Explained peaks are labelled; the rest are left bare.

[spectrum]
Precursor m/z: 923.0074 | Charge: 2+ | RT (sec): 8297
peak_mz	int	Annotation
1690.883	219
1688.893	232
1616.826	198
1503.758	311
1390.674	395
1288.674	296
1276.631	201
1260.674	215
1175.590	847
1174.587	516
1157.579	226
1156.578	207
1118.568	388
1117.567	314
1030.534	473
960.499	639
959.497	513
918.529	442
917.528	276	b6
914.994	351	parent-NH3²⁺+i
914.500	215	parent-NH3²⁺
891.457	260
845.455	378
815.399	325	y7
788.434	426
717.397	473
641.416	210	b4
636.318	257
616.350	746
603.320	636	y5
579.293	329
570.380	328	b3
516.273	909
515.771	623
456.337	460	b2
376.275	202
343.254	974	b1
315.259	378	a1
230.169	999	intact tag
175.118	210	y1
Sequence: [TMT6plex]-LINAFELPDQSVNR
Chance of being right: 99%
Mods: a TMT 6/10/11-plex tag on the N-terminus | Molecular formula: C79[13C]4H134N21[15N]O25 | Theoretical neutral mass: 1843.9995 Da | Error: +0.4 ppm | Share of listed intensity explained: 32% | Backbone bonds with an ion: 8 of 13 | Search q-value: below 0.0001 | Protein's organism: Felis catus | Observed mass: 1844.000 Da | Residues whose order the peaks leave open: F5-E6, P8-D9, Q10-N13

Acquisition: Source species: Felis catus. Sample details: material: kidney cortex. Digestion of the proteins employed trypsin. Data were collected on Orbitrap Fusion Lumos.